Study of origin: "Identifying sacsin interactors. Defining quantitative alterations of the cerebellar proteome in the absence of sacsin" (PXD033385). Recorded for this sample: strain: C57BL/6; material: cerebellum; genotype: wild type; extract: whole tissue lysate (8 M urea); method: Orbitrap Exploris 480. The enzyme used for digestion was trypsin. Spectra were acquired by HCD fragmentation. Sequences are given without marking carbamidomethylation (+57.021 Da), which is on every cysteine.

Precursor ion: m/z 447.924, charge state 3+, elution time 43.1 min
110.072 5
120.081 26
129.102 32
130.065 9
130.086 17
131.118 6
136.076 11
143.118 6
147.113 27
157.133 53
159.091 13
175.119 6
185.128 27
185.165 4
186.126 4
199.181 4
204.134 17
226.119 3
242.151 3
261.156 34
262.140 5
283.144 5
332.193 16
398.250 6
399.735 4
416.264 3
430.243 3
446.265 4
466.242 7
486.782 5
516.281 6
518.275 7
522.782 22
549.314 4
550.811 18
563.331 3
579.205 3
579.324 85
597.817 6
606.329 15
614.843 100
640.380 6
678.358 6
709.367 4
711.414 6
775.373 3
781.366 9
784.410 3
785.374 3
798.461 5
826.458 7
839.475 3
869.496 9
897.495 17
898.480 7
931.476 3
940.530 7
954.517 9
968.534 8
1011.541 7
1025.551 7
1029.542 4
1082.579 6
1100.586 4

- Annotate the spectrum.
  y11 2+ 614.843; y10 2+ 579.324; a2 157.133; y3 261.156; y1-H2O 129.102; b2 185.128; y1 147.113; y9 2+ 522.782; y1-NH3 130.086; y2 204.134; y4 332.193; y11-NH3 2+ 606.329; imm(W) 159.091; y5 518.275; y8 2+ 466.242; y2-H2O 186.126; y8 931.476; y7 775.373

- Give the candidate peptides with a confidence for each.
  LALLREQWAGGK (prob. 0.99)

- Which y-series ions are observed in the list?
  y1, y2, y3, y4, y5, y7, y8, y9, y10 and y11.

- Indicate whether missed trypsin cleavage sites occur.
  The chain stayed uncut after R5, which makes 1.

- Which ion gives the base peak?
  mz=614.843; ion=y11 2+; description=the last 11 residues (ALLREQWAGGK), charge 2+